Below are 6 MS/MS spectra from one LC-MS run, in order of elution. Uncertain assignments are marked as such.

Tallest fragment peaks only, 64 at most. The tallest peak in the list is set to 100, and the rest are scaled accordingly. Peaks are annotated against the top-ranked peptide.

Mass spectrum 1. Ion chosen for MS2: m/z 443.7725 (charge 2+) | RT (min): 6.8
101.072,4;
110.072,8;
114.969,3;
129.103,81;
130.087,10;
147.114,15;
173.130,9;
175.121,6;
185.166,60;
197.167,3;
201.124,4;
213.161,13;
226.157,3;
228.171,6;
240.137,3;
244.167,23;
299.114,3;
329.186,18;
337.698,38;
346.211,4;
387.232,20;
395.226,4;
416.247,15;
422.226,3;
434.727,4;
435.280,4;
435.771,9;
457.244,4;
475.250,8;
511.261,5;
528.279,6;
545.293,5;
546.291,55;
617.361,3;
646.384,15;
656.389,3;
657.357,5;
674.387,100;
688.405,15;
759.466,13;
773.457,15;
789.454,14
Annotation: none
Potential peptides: no confident match

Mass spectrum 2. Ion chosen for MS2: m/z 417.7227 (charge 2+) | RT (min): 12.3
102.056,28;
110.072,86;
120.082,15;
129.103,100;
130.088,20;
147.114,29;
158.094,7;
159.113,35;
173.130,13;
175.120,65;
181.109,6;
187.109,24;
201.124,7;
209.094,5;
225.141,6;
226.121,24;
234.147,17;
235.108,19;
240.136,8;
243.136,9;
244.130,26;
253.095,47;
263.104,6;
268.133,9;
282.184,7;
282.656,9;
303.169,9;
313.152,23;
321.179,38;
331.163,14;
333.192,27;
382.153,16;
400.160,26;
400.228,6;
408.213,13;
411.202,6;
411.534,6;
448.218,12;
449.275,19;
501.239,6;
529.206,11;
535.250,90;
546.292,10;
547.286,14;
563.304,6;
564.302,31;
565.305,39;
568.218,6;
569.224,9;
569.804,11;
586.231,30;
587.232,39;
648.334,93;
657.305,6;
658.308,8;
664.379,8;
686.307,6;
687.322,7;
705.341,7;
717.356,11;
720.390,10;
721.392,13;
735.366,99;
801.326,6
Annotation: {"158.094": "y1-NH3", "159.113": "a2", "175.120": "y1", "187.109": "b2", "282.184": "b3-H2O", "333.192": "y3", "448.218": "y4", "535.250": "y5", "648.334": "y6", "717.356": "y7-H2O", "735.366": "y7"}
Potential peptides: {"VSLSDSAR": "98%"}

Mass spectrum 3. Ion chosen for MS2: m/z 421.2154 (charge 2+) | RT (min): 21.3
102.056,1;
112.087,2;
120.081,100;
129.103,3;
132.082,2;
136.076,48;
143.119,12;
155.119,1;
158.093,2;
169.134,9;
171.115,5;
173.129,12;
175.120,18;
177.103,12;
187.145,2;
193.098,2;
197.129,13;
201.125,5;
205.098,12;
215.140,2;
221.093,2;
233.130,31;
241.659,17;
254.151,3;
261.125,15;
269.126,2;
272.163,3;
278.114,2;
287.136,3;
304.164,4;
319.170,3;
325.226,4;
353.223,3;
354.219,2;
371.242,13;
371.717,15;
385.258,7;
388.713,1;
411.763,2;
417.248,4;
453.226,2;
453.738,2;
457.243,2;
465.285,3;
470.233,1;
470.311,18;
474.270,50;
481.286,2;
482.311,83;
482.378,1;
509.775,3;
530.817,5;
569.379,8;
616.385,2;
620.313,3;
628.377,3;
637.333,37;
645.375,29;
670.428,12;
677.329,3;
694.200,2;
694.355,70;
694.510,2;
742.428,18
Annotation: {"102.056": "immonium E", "112.087": "immonium R-NH3", "120.081": "immonium F", "136.076": "immonium Y", "158.093": "y1-NH3", "175.120": "y1", "177.103": "a2", "193.098": "int. GY-CO", "205.098": "b2", "221.093": "int. GY", "278.114": "int. GYG", "287.136": "y2-NH3", "304.164": "y2", "319.170": "y5 2+", "417.248": "y3", "457.243": "y4-NH3", "474.270": "y4", "620.313": "y5-NH3", "637.333": "y5", "677.329": "y6-NH3", "694.355": "y6"}
Potential peptides: {"FGYGIER": "98%"}
Probable co-eluting peptide: GLTVVPVR, charge 2, m/z 420.77; its peaks: b2 171.115, b3 272.163, y3 371.242, y4 470.311, y5 569.379, y6 670.428

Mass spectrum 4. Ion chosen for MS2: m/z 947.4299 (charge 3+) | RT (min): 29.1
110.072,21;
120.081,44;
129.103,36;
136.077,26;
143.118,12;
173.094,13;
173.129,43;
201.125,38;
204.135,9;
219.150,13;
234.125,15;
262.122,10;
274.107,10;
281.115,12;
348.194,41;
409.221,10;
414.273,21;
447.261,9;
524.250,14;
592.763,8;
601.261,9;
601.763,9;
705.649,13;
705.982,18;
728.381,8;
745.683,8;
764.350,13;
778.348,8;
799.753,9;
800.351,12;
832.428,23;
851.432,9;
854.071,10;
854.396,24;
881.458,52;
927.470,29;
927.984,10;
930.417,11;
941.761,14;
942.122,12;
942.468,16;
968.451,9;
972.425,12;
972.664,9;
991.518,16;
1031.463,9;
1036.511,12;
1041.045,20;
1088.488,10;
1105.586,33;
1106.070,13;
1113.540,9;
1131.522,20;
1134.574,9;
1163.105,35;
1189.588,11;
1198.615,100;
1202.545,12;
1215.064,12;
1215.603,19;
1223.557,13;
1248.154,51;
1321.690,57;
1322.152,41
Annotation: none
Potential peptides: unidentified

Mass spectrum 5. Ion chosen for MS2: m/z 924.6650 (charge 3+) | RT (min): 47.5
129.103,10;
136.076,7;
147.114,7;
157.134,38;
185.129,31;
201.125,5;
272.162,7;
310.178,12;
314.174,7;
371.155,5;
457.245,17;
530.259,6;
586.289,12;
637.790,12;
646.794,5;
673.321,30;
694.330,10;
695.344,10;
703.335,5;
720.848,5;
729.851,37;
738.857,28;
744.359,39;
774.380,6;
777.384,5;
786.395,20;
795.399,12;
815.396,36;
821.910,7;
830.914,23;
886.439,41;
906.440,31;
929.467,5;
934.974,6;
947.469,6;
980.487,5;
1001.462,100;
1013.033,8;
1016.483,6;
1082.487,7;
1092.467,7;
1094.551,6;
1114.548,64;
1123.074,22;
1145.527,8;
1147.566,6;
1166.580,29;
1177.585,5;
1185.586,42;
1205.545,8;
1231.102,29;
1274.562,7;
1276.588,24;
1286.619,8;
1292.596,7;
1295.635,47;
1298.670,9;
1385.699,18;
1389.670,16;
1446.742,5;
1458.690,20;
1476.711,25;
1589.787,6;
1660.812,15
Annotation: none
Potential peptides: no reliable match
A peptide near this m/z would explain some peaks: AIEESGYRPGSEISLAIDAAASEFYK, charge 3, m/z 925.46; its peaks: y1 147.114, b2 185.129, y2 310.178, y3 457.245, y4 586.289, y5 673.321, y6 744.359, y7 815.396, y9 1001.462, y10 1114.548, y11 1185.586, b12 1276.588, y12 1298.670, y13 1385.699, b13 1389.670, b15 1589.787, b16 1660.812

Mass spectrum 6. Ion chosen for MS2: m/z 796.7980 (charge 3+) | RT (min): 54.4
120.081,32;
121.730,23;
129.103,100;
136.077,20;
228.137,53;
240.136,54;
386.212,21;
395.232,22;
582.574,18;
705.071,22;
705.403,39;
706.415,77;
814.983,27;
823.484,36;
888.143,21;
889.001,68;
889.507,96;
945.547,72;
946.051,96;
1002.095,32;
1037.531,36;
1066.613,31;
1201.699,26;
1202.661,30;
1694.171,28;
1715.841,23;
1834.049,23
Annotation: {"120.081": "immonium F", "129.103": "y1-H2O", "240.136": "b3-H2O", "386.212": "b4", "395.232": "y3", "706.415": "y6", "814.983": "y14-NH3 2+", "823.484": "y14 2+", "889.001": "y15 2+", "889.507": "y15 2+ isotope", "945.547": "y16 2+", "946.051": "y16 2+ isotope", "1002.095": "y17 2+"}
Potential peptides: {"GTVQILMQNLETLKIPTLFTK": "90%"}

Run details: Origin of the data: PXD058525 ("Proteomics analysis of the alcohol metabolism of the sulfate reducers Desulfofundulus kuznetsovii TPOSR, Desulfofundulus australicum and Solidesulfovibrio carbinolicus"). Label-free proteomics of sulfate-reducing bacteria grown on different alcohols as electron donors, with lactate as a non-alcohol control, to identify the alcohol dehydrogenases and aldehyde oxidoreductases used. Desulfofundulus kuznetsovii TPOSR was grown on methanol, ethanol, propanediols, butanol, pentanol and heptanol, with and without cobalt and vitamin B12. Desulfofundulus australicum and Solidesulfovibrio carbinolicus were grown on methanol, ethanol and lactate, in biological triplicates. Experimental condition: material: cells; genotype: wild type; treatment: electron donor: methanol; dose: 20 mM; medium: sulfate basal medium with cobalt and vitamin B12; time: mid-exponential phase. The proteins were cleaved with trypsin. These are HCD spectra acquired on Orbitrap Exploris 480.